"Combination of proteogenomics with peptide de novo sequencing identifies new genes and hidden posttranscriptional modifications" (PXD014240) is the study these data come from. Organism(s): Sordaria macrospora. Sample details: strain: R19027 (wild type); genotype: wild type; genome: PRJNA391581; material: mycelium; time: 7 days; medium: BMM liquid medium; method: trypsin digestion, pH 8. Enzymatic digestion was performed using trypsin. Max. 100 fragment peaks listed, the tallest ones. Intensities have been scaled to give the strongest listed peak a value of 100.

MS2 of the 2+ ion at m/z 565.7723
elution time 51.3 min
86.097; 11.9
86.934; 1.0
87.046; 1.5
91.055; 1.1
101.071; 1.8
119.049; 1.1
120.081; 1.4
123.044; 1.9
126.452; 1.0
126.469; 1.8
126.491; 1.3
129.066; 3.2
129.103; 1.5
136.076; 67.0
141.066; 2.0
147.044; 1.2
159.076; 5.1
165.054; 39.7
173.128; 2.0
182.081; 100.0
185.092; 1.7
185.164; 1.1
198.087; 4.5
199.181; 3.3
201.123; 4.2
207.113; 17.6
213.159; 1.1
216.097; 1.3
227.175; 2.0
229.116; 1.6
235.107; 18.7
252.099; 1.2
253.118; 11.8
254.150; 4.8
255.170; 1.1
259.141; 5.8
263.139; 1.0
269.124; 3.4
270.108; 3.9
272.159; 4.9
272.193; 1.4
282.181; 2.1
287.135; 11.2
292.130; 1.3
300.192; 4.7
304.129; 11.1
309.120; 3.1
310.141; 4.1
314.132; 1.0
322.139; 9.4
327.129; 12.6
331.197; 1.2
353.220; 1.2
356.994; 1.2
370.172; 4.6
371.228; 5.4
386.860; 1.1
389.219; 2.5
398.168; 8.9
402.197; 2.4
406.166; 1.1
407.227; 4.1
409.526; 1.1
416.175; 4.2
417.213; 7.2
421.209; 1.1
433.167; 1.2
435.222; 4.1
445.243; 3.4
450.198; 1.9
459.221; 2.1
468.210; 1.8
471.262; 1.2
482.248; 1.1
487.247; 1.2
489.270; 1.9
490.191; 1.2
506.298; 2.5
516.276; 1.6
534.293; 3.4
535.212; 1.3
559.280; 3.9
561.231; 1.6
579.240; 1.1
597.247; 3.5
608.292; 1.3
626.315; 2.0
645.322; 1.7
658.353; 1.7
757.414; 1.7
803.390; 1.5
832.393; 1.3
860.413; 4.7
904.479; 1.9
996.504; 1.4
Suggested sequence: YASLVEGTGAY
Probability: 0.99
Modified residues: none
Error: +0.8 ppm
Share of listed intensity explained: 69%
Bonds covered: 8 of 10
Source protein: superoxide dismutase (SMACR_00396, A0A8S8ZVL3)
Protein positions: 147-157
Protein's organism: Sordaria macrospora
Measured neutral mass: 1129.530 Da
What each peak is:
182.081: y1
253.118: y2
310.141: y3
468.210: y5
597.247: y6
235.107: b2
322.139: b3
435.222: b4
534.293: b5
292.130: y3-H2O
450.198: y5-H2O
579.240: y6-H2O
304.129: b3-H2O
417.213: b4-H2O
516.276: b5-H2O
645.322: b6-H2O
803.390: b8-H2O
860.413: b9-H2O
207.113: a2
407.227: a4
506.298: a5
101.071: internal GA-CO
129.066: internal GA
141.066: internal AS-H2O
159.076: internal AS
173.128: internal SL-CO
185.164: internal LV-CO
198.087: internal GTG-H2O
201.123: internal SL
213.159: internal LV
216.097: internal GTG
229.116: internal VE
254.150: internal ASL-H2O
272.159: internal ASL
282.181: internal SLV-H2O
287.135: internal GTGA
300.192: internal SLV
371.228: internal ASLV
86.097: L/I immonium
136.076: Y immonium